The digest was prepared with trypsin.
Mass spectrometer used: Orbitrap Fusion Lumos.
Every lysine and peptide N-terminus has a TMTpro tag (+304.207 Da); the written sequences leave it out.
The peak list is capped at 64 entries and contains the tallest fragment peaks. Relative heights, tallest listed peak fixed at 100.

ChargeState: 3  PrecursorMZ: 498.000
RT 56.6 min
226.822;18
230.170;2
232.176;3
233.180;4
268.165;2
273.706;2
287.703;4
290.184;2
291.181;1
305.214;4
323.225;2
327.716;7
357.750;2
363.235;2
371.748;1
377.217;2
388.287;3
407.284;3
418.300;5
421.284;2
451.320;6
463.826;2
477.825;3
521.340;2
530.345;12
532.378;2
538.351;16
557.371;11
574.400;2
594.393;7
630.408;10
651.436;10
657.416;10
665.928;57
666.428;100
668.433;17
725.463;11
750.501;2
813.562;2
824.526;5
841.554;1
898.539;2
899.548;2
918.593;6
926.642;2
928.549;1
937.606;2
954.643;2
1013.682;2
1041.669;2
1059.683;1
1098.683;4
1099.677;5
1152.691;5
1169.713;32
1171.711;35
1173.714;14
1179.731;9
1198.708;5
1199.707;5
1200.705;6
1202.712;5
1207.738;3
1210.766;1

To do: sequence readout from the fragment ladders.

The precursor sits at m/z 498.000 with charge 3+, so the neutral mass is 1490.978 Da.

From a start of water plus a proton (19.018), the y ions read from the C-terminal end:
y1 451.320: +432.302 = K(+304.21)
y2 538.351: +87.031 = S
y3 651.436: +113.085 = L/I
y4 750.501: +99.065 = V
y6 918.593: +168.092 = tentatively A + P, order unknown
The whole peptide (MH+) lies 573.39 above the last y ion, matching tentatively L/I + R, after taking off the terminal +304.21, order unknown

For the b series, read from the N-terminus and start from a proton (1.007):
b1 418.300: +417.293 = L/I with the terminal +304.21
b2 574.400: +156.100 = R
b(n) 841.554: +267.154 = a stretch of undetermined residues
b(n) 954.643: +113.089 = L/I
b(n) 1041.669: +87.026 = S
(MH+ - H2O) less the final b ion: 432.31 = K(+304.21)

What the steps support is LR[168.092 Da]VLSK; they leave the rest open. L = Leu or Ile.

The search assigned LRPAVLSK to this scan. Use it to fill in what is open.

168.092 = PA (calculated 168.090)
Its calculated mass is 1490.979 Da, and the precursor gives 1490.978.

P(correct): 99%
Matched peaks: 538.351 y2, 725.463 b4-NH3, 557.371 b2-NH3, 651.436 y3, 327.716 b3-NH3²⁺, 451.320 y1, 918.593 y6, 418.300 b1, 824.526 b5-NH3, 305.214 whole tag, 287.703 b2²⁺, 477.825 b6²⁺, 937.606 b6-NH3, 926.642 a6, 521.340 b7²⁺, 1041.669 b7, 750.501 y4, 813.562 a5, 421.284 b5²⁺, 954.643 b6, 574.400 b2, 1013.682 a7, 363.235 b4-NH3²⁺, 371.748 b4²⁺, 841.554 b5